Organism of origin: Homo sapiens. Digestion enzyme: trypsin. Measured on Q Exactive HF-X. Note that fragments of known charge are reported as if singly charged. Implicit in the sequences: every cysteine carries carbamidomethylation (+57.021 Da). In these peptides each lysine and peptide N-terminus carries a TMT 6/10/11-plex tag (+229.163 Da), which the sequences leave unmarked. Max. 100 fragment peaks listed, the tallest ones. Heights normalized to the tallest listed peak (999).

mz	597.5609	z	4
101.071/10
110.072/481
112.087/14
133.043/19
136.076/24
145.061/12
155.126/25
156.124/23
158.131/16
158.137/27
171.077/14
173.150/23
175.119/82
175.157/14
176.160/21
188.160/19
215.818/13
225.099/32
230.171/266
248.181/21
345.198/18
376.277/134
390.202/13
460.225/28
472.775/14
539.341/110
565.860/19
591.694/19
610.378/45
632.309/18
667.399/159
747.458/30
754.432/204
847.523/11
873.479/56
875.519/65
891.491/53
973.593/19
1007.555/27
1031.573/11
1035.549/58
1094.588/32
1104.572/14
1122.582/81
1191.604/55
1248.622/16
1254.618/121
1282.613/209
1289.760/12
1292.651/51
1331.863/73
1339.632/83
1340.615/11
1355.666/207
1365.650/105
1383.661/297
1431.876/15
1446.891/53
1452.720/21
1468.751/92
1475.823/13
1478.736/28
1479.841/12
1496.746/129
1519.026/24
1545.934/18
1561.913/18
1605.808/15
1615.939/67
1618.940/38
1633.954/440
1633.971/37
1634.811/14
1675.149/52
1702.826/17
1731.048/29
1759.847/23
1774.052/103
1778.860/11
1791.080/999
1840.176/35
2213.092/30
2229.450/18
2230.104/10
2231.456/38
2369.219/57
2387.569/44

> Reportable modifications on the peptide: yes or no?
No, nothing to report.

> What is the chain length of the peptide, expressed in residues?
14 amino acid residues.

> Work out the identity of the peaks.
101.071 [Q immonium], 110.072 [H immonium], 133.043 [C(cam) immonium], 136.076 [Y immonium], 230.171 [tag ion], 376.277 [y1], 390.202 [b1], 539.341 [y2], 610.378 [y3], 667.399 [y4], 747.458 [b2], 754.432 [y5], 847.523 [a3], 873.479 [y6-H2O], 875.519 [b3], 891.491 [y6], 1007.555 [a4], 1035.549 [b4], 1094.588 [a5], 1104.572 [b5-H2O], 1122.582 [b5], 1248.622 [y9-NH3], 1254.618 [a6], 1282.613 [b6], 1355.666 [a7], 1365.650 [b7-H2O], 1383.661 [b7], 1468.751 [a8], 1478.736 [b8-H2O], 1496.746 [b8], 1702.826 [b10-H2O], 1759.847 [b11-H2O]

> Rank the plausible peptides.
CKQCSCTLHSGAYK, very strong, 99%

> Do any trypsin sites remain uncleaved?
1 in total, after K2.

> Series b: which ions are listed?
b1, b2, b3, b4, b5, b6, b7 and b8.